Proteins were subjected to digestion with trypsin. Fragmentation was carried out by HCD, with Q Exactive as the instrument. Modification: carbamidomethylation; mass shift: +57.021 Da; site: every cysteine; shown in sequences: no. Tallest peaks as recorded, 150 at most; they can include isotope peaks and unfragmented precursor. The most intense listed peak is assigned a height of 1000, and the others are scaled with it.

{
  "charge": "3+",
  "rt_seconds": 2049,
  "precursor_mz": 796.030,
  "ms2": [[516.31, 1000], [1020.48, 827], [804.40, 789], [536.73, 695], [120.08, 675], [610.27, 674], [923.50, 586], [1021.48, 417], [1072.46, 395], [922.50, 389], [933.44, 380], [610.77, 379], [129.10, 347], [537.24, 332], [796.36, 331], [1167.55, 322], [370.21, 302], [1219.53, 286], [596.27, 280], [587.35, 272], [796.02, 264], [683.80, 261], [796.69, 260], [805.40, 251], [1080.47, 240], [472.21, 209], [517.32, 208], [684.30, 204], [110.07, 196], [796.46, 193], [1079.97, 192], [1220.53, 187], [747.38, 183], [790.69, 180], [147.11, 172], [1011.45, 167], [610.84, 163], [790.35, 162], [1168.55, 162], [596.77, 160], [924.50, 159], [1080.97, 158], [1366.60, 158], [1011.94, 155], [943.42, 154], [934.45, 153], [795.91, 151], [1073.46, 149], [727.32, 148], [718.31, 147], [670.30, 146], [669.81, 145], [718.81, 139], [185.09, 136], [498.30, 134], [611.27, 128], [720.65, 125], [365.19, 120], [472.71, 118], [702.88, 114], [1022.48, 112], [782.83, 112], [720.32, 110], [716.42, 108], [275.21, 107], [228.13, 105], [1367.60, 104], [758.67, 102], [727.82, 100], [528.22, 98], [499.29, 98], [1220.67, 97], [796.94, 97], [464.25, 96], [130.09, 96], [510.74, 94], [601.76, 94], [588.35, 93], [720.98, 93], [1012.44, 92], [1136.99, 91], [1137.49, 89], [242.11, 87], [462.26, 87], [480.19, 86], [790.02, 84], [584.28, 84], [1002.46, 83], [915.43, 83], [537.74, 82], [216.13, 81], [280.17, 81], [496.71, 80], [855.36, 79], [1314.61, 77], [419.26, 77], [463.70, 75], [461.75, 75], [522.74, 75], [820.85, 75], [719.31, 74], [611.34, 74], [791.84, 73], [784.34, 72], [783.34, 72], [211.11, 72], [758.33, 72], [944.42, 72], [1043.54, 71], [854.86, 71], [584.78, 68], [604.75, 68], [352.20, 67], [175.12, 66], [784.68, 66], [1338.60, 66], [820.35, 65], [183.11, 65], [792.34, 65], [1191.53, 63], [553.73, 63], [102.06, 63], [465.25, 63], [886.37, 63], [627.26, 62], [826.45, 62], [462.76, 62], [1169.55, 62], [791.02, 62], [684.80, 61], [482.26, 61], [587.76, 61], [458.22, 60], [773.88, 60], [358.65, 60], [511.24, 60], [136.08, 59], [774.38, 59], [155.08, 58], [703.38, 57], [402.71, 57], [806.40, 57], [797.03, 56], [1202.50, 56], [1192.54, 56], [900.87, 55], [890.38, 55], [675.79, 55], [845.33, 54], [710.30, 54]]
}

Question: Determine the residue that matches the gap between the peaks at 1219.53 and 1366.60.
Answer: The peaks are 147.07 apart, matching phenylalanine (F) with residue mass 147.07.

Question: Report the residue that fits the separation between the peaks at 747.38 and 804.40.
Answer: With a residue mass of 57.02, glycine (G) matches the gap of 57.02.

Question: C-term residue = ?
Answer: Lysine [K].

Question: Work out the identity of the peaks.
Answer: imm E = 102.06, imm H = 110.07, imm F = 120.08, y1-H2O = 129.10, y1-NH3 = 130.09, y1 = 147.11, internal PG = 155.08, b2-NH3 = 211.11, internal SK = 216.13, b2 = 228.13, internal PGS = 242.11, y2 = 275.21, b3 = 365.19, internal PGSK = 370.21, y8 2+ = 402.71, y4 = 419.26, y9-H2O 2+ = 458.22, b7-NH3 2+ = 463.70, b7 2+ = 472.21, b7 2+ iso1 = 472.71, y5-H2O = 498.30, y5-NH3 = 499.29, y10 2+ = 510.74, y10 2+ iso1 = 511.24, y5 = 516.31, y5 iso1 = 517.32, b8-NH3 2+ = 528.22, b8 2+ = 536.73, b8 2+ iso1 = 537.24, b8 2+ iso2 = 537.74, y11 2+ = 584.28, y11 2+ iso1 = 584.78, y6 = 587.35, y6 iso1 = 588.35, b9-NH3 2+ = 601.76, b9 2+ = 610.27, b9 2+ iso1 = 610.77, b9 2+ iso2 = 611.27, b10 2+ = 683.80, b10 2+ iso1 = 684.30, b10 2+ iso2 = 684.80, b11-H2O 2+ = 718.31, b11-H2O 2+ iso1 = 718.81, b11-H2O 2+ iso2 = 719.31, y18 3+ = 720.32, y18 3+ iso1 = 720.65, y18 3+ iso2 = 720.98, b11 2+ = 727.32, b11 2+ iso1 = 727.82, y7 = 747.38, y19 3+ = 758.33, y19 3+ iso1 = 758.67, b12-H2O 2+ = 782.83, b12-H2O 2+ iso1 = 783.34, parent-H2O 3+ = 790.02, parent-NH3 3+ = 790.35, parent-NH3 3+ iso1 = 790.69, parent-NH3 3+ iso2 = 791.02, b12 2+ = 791.84, b12 2+ iso1 = 792.34, y8 = 804.40, y8 iso1 = 805.40, y8 iso2 = 806.40, b13 2+ = 820.35, b13 2+ iso1 = 820.85, y9-H2O = 915.43, y9 = 933.44, y9 iso1 = 934.45, b7 = 943.42, b7 iso1 = 944.42, y10-H2O = 1002.46, y17 2+ = 1011.45, y17 2+ iso1 = 1011.94, y17 2+ iso2 = 1012.44, y10 = 1020.48, y10 iso1 = 1021.48, y10 iso2 = 1022.48, b8 = 1072.46, b8 iso1 = 1073.46, y18 2+ = 1079.97, y18 2+ iso1 = 1080.47, y18 2+ iso2 = 1080.97, y19 2+ = 1136.99, y19 2+ iso1 = 1137.49, y11 = 1167.55, y11 iso1 = 1168.55, y11 iso2 = 1169.55, a9 = 1191.53, a9 iso1 = 1192.54, b9-NH3 = 1202.50, b9 = 1219.53, b9 iso1 = 1220.53, y12 = 1314.61, a10 = 1338.60, b10 = 1366.60, b10 iso1 = 1367.60

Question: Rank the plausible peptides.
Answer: INHCRFDEFFSEGCAPGSKK (0.99)